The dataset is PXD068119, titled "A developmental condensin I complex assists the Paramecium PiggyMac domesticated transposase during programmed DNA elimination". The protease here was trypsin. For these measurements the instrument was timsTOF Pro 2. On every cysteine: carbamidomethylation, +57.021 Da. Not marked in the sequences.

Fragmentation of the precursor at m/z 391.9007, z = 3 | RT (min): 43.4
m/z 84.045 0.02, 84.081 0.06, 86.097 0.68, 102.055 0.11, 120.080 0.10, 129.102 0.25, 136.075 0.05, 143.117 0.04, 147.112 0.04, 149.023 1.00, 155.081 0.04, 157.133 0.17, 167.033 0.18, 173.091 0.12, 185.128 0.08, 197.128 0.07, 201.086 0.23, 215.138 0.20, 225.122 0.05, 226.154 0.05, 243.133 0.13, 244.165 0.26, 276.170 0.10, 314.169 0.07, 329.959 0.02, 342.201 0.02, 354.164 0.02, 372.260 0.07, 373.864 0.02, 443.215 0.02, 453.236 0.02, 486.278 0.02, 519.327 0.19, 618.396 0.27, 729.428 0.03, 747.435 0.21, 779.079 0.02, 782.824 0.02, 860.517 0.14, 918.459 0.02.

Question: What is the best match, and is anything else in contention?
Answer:
- LAELEVFKPK | confident

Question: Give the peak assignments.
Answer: y1 = 147.112 | y2 = 244.165 | y3 = 372.260 | y4 = 519.327 | y5 = 618.396 | y6 = 747.435 | y7 = 860.517 | b2 = 185.128 | b3 = 314.169 | y1-H2O = 129.102 | y2-H2O = 226.154 | y6-H2O = 729.428 | y8-H2O^2 = 486.278 | a2 = 157.133 | internal AE-CO = 173.091 | internal AE = 201.086 | internal EL-CO = 215.138 | internal EL-H2O = 225.122 | internal EL = 243.133 | internal FK = 276.170 | internal LEV = 342.201 | E-H2O immonium = 84.045 | K-NH3 immonium = 84.081 | L/I immonium = 86.097 | E immonium = 102.055 | F immonium = 120.080

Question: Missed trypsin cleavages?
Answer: Count: 0.

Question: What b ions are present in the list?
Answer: b2 and b3.

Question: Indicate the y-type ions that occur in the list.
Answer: y1, y2, y3, y4, y5, y6 and y7.